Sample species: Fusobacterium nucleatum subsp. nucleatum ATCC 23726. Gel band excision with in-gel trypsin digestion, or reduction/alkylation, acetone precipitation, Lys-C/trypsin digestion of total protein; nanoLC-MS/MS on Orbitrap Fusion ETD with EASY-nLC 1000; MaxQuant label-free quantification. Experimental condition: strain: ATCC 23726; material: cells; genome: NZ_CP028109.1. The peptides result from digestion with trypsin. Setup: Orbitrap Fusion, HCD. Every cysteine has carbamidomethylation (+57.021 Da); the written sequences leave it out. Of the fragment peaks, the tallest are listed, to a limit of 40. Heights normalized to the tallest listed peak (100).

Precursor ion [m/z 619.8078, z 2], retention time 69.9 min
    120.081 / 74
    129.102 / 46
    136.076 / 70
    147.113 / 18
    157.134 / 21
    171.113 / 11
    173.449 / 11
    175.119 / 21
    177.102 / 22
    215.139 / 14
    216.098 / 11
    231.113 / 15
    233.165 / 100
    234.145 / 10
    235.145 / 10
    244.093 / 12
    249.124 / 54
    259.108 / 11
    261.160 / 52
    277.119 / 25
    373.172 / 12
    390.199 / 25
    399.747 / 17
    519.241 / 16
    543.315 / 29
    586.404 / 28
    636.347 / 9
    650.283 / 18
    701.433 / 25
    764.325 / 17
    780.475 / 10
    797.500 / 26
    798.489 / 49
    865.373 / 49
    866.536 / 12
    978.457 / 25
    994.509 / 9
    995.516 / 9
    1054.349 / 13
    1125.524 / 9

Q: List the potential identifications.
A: IFITNMENEK
ID confidence: 99%

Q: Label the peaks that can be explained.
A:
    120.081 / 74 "imm(F)"
    129.102 / 46 "y1-18"
    136.076 / 70 "none"
    147.113 / 18 "y1"
    157.134 / 21 "none"
    171.113 / 11 "none"
    173.449 / 11 "none"
    175.119 / 21 "none"
    177.102 / 22 "none"
    215.139 / 14 "int. IT"
    216.098 / 11 "int. TN"
    231.113 / 15 "none"
    233.165 / 100 "a2"
    234.145 / 10 "none"
    235.145 / 10 "none"
    244.093 / 12 "int. EN"
    249.124 / 54 "none"
    259.108 / 11 "none"
    261.160 / 52 "b2"
    277.119 / 25 "none"
    373.172 / 12 "y3-17"
    390.199 / 25 "y3"
    399.747 / 17 "none"
    519.241 / 16 "y4"
    543.315 / 29 "none"
    586.404 / 28 "none"
    636.347 / 9 "none"
    650.283 / 18 "y5"
    701.433 / 25 "none"
    764.325 / 17 "y6"
    780.475 / 10 "none"
    797.500 / 26 "none"
    798.489 / 49 "none"
    865.373 / 49 "y7"
    866.536 / 12 "none"
    978.457 / 25 "y8"
    994.509 / 9 "none"
    995.516 / 9 "none"
    1054.349 / 13 "none"
    1125.524 / 9 "y9"